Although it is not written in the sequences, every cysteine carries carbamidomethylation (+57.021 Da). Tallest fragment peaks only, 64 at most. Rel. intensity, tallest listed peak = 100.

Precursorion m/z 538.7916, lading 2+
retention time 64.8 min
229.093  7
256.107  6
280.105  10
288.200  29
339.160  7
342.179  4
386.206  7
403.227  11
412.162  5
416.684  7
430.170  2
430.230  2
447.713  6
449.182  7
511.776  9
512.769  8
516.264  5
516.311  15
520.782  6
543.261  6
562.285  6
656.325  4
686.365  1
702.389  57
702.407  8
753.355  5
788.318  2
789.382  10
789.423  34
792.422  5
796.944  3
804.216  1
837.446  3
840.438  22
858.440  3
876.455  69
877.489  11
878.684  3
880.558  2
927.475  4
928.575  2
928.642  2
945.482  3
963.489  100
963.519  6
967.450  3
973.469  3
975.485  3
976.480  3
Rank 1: ISSSWLDIR
Est. probability: 99%
PTMs: none | Chemical formula: C48H77N13O15 | Matched intensity: 64% | Bonds covered: 7 of 8 | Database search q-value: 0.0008 | From protein: Susd and RagB outer membrane lipoprotein (SAMN05444388_10227, A0A1M5IBB6) | Position in protein: 276-284 | Protein's organism: Flavobacterium johnsoniae | Precursor neutral mass: 1075.569 Da | Specificity: one end was not made by the enzyme
Peaks accounted for: y2 (288.200); y3 (403.227); y4 (516.311); y5 (702.389); y6 (789.423); y7 (876.455); y8 (963.489); b7 (789.382); y3-NH3 (386.206); y7-H2O (858.440); y8-H2O (945.482); b5-H2O (543.261)

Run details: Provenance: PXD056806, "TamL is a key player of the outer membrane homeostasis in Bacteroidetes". The sample analysed here came from Flavobacterium johnsoniae. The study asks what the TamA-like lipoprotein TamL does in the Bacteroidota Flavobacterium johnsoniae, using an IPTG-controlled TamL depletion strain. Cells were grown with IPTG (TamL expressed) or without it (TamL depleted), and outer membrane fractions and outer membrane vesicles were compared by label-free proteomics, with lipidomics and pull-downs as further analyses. Sample details: medium: CYE medium. Enzymatic digestion was performed using trypsin. MS instrument: timsTOF Pro.